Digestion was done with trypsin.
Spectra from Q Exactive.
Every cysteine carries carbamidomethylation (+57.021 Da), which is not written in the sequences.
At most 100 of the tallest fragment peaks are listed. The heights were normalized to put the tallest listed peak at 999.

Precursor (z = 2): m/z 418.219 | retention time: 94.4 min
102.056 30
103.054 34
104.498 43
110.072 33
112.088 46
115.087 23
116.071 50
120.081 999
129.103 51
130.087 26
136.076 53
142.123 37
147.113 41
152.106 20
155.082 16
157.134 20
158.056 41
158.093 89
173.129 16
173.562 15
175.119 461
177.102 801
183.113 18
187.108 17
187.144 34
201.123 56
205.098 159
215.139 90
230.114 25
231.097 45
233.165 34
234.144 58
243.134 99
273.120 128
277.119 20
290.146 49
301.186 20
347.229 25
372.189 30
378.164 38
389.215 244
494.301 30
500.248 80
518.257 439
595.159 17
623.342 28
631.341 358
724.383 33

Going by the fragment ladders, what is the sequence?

With m/z 418.219 and charge 2+, the precursor has a neutral mass of 834.423 Da.

y ions read from the C-terminal end; the starting point is water plus a proton (19.018):
y1 175.119: +156.101 = R
y2 290.146: +115.027 = D
y3 389.215: +99.069 = V
y4 518.257: +129.042 = E
y5 631.341: +113.084 = L/I
Remaining mass between the last y ion and MH+: 204.09 = tentatively F + G, order unknown

Sequence with mass gaps: {204.09}LEVDR. L is written for L/I.

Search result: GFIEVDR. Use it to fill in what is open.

GF accounts for the 204.09 gap (calc. 204.090).
Whole peptide: calculated 834.424 Da, measured 834.423.

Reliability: secure
Peak labels:
- immonium E, 102.056
- immonium R-NH3, 112.088
- immonium F, 120.081
- y_1-NH3, 158.093
- y_1, 175.119
- a_2, 177.102
- b_2, 205.098
- IE-CO internal, 215.139
- IE internal, 243.134
- y_2-NH3, 273.120
- y_2, 290.146
- y_3-NH3, 372.189
- y_3, 389.215
- y_4-H2O, 500.248
- y_4, 518.257
- y_5, 631.341